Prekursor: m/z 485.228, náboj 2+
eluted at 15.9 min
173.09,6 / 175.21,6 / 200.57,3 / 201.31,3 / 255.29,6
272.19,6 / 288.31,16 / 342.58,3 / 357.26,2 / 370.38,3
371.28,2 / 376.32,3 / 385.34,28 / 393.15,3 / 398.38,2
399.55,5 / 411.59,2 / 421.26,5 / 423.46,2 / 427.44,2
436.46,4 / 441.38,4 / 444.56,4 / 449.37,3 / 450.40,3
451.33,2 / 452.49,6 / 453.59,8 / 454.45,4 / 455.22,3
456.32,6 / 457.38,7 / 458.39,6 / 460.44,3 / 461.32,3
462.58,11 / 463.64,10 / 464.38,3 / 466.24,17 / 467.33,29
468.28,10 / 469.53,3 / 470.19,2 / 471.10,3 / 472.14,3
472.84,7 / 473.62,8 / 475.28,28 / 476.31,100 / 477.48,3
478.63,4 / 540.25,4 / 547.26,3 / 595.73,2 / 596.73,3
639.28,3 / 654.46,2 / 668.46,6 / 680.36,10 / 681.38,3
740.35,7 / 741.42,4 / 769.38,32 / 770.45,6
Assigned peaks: 393.15 y3 +MSR | 540.25 y4 +F | 272.19 b3 +SSP | 680.36 y6-18 or a7 | 476.31 parent-18^2
Best match: SSPASFMSR (prob. 0.65)

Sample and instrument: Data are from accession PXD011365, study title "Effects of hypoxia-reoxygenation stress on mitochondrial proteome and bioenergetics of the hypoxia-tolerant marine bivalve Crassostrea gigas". Sampled organism(s): Magallana gigas. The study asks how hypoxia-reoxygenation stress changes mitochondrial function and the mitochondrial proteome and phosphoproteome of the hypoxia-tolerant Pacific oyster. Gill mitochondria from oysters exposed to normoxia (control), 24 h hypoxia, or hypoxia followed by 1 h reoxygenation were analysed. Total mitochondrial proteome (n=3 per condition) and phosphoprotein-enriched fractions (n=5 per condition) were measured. Enzymatic digestion was performed using trypsin. MS2 fragmentation method: CID. Low-resolution MS/MS; allow 0.5 m/z on fragment masses.